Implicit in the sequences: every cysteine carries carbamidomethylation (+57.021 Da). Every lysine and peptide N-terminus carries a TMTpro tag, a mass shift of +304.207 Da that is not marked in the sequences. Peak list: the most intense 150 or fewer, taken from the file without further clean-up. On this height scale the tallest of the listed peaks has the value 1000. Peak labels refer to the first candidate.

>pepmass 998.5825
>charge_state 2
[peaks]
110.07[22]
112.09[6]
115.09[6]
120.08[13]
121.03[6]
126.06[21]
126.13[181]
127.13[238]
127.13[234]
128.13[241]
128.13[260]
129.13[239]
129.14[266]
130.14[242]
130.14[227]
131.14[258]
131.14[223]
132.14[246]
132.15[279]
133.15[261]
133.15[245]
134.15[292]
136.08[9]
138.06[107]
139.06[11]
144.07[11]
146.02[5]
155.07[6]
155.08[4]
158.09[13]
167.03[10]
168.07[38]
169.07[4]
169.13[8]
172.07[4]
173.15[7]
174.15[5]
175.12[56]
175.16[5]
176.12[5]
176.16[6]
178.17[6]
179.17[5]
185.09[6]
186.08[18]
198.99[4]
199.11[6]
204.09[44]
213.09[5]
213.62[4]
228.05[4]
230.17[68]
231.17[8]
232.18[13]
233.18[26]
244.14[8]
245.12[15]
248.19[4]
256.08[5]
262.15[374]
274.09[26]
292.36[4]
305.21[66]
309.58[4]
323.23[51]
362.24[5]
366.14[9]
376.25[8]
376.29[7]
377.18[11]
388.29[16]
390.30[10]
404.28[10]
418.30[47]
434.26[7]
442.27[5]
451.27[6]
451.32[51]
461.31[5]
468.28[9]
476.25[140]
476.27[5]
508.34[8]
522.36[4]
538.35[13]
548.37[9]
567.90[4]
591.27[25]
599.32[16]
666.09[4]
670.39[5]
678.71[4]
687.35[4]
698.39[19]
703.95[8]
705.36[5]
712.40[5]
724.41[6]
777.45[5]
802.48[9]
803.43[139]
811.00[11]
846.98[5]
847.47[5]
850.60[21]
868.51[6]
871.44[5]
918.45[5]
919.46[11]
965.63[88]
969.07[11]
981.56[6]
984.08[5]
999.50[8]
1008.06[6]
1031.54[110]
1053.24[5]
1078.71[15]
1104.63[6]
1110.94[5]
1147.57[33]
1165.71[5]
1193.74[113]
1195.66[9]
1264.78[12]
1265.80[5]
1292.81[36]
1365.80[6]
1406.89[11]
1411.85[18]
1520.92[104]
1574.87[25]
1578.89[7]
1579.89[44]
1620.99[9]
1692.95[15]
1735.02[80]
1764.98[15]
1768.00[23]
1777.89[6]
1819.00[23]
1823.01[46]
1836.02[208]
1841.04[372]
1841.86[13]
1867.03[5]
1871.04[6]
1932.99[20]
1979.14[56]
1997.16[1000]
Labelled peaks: 112.09 [immonium R-NH3], 126.13 [reporter], 127.13 [reporter], 127.13 [reporter], 128.13 [reporter], 128.13 [reporter], 129.13 [reporter], 129.14 [reporter], 130.14 [reporter], 130.14 [reporter], 131.14 [reporter], 131.14 [reporter], 132.14 [reporter], 132.15 [reporter], 133.15 [reporter], 133.15 [reporter], 134.15 [reporter], 158.09 [y1-NH3], 175.12 [y1], 176.12 [y1 M+1], 244.14 [y2-H2O], 245.12 [y2-NH3], 262.15 [y2], 305.21 [tag ion], 377.18 [y3], 390.30 [a1], 418.30 [b1], 476.25 [y4], 591.27 [y5], 803.43 [y7], 850.60 [b2], 918.45 [y8], 965.63 [b3], 1031.54 [y9], 1078.71 [b4], 1193.74 [b5], 1292.81 [b6], 1520.92 [b8], 1735.02 [b10]
Sequence: LKDIDVIDVDSR
Conf.: 0.99
PTMs: only the fixed ones
Theoretical neutral mass: 1995.1498 Da
Error: +0.3 ppm
Matched intensity: 65%
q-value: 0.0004
Source protein: Vacuolar protein sorting-associated protein 13C (VPS13C, A0A9F5N3C1)
Residues: 628-639
Neutral mass: 1995.150 Da
Residues the ladder does not order: none

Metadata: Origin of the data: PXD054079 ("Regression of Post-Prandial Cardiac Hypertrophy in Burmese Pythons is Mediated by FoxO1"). The origin of the sample is Python bivittatus. Sample details: material: heart ventricle tissue; mixed: pooled feeding timepoints (TMT multiplex). Digestion enzyme: trypsin. The mass spectrometer was Q Exactive HF-X. Multiply charged fragments may be listed at their singly charged m/z, since the data were charge-deconvoluted.